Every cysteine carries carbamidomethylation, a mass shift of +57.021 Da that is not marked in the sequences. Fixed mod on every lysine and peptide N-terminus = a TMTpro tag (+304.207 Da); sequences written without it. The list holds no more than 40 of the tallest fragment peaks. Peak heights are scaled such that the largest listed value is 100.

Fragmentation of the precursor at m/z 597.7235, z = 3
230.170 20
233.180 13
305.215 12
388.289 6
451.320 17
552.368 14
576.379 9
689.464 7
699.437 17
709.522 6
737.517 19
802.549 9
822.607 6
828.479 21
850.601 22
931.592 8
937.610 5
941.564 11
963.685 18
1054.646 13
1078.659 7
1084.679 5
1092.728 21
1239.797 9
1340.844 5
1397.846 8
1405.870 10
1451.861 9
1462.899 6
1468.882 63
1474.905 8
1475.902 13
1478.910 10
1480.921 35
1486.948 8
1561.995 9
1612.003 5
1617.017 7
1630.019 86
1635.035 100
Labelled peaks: 305.215 (tag ion), 451.320 (y1), 552.368 (y2), 699.437 (y3), 709.522 (a1), 737.517 (b1), 822.607 (a2), 828.479 (y4), 850.601 (b2), 941.564 (y5), 963.685 (b3), 1054.646 (y6), 1092.728 (b4), 1239.797 (b5), 1340.844 (b6)
Leading candidate: KLIEFTK
Certainty: near certain
PTMs: only the fixed ones | Theoretical neutral mass: 1790.1487 Da | Cleavages seen: 6 of 6 | Protein: Serum albumin-like (LOC103061417, A0A9F2RDU7) | Protein positions: 165-171 | Taxon: Python bivittatus | Order not fixed by the main ion series: none

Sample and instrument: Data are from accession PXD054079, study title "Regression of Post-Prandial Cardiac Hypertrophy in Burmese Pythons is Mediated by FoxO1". Origin (species): Python bivittatus. Sample details: material: heart ventricle tissue; mixed: pooled feeding timepoints (TMT multiplex). Digestion enzyme: trypsin. The data come from Q Exactive HF-X. Fragment m/z values are singly charged equivalents where a charge could be assigned, and as recorded otherwise.